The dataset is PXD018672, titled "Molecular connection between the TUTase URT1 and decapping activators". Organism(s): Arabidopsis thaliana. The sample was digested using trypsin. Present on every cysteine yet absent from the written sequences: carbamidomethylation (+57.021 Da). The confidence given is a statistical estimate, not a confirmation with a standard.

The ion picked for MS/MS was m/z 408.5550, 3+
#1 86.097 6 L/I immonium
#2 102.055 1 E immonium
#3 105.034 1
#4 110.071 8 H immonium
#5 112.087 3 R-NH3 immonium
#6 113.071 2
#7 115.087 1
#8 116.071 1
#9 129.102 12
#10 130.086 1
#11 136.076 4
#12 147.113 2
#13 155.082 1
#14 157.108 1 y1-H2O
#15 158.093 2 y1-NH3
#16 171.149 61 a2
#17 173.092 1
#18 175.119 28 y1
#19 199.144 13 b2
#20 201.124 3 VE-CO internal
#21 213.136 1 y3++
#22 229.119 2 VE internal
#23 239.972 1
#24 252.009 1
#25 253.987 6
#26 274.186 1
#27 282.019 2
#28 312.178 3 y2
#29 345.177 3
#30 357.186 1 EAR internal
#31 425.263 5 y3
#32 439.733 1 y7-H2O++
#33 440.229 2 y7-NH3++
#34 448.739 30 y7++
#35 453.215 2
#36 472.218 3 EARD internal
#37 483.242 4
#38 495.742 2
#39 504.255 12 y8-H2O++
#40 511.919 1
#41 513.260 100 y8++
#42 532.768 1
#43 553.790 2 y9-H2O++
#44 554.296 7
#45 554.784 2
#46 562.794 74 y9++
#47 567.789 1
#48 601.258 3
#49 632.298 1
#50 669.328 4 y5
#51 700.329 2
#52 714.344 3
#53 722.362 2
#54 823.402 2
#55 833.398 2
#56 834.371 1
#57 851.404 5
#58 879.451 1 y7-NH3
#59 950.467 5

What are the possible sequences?
VVEARDELHR (very strong)

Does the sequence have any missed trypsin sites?
Missed cleavages: 1; C-terminal to R5.

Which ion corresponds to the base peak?
At m/z 513.260 the ion is y8++, which denotes the last 8 residues (EARDELHR), charge 2+.

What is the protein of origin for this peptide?
ADP-ribosylation factor 1 (ARF1, P36397), residues 100 to 109 (other genes whose proteins hold it: 8).